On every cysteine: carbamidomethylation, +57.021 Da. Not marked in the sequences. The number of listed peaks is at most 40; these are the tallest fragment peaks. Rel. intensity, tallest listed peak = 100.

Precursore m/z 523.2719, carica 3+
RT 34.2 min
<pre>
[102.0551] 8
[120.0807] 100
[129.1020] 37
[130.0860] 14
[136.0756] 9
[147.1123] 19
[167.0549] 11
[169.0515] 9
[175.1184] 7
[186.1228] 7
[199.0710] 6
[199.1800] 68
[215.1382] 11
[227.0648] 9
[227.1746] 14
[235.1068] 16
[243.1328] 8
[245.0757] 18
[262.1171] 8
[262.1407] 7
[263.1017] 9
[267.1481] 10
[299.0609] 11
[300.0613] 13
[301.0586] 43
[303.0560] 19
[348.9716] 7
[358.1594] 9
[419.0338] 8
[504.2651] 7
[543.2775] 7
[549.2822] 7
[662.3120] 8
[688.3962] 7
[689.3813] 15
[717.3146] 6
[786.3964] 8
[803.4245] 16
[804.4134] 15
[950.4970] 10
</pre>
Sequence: LLQ(+0.98)DFFNGKELN(+0.98)K (0.80) / LLQDFFNGKELN(+0.98)K picked at isotope +1 (0.15)
Annotated peaks, assuming the first: y1 = 147.1123, y2 = 262.1407, y4 = 504.2651, y6 = 689.3813, y7 = 803.4245, y8 = 950.4970, y9^2 = 549.2822, b2 = 227.1746, y1-18 = 129.1020, y1-17 = 130.0860, y7-17 = 786.3964, y11-18^2 = 662.3120, a2 = 199.1800, int GK = 186.1228, int LQ(+0.98)-28 = 215.1382, int DF-28 = 235.1068, int LQ(+0.98) = 243.1328, int Q(+0.98)D = 245.0757, int FN = 262.1171, int DF = 263.1017, int LQ(+0.98)D = 358.1594, E immonium = 102.0551, F immonium = 120.0807

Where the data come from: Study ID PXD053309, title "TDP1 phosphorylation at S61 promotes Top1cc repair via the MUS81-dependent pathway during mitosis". Species sampled: Homo sapiens. The sample was digested using trypsin. Spectra from Q Exactive, fragmentation method HCD.